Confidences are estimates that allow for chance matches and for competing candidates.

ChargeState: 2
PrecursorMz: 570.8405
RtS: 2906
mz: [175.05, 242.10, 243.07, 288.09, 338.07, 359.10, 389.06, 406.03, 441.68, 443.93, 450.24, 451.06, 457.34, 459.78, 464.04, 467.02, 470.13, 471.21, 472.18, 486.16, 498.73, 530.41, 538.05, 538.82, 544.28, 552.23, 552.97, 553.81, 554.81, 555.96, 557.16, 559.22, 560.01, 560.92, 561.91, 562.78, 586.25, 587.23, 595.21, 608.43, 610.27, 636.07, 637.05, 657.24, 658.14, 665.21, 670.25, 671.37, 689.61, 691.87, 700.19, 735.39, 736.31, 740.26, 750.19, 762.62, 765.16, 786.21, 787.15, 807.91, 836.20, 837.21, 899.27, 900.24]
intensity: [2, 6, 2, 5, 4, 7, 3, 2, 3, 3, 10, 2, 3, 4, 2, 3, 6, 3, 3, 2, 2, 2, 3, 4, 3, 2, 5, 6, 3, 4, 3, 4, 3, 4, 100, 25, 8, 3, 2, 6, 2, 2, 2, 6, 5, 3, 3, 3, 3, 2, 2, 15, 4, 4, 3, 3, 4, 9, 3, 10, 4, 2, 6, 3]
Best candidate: QIIEANLALR
Assignment confidence: high, 99%
Molecular formula: C50H89N15O15
Theoretical neutral mass: 1139.6663 Da
Mass error: +0.2 ppm
Order taken from the database: Q1-I2
Fragment matches: 175.05 = y1, 288.09 = y2, 359.10 = y3, 472.18 = y4, 586.25 = y5, 657.24 = y6, 786.21 = y7, 450.24 = y8++, 242.10 = b2, 338.07 = b3-NH3, 561.91 = p-H2O++, 587.23 = y5 isotope, 787.15 = y7 isotope

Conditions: Digest: trypsin. Which fragmentation method? CID. Fragment m/z values are accurate only to about 0.5.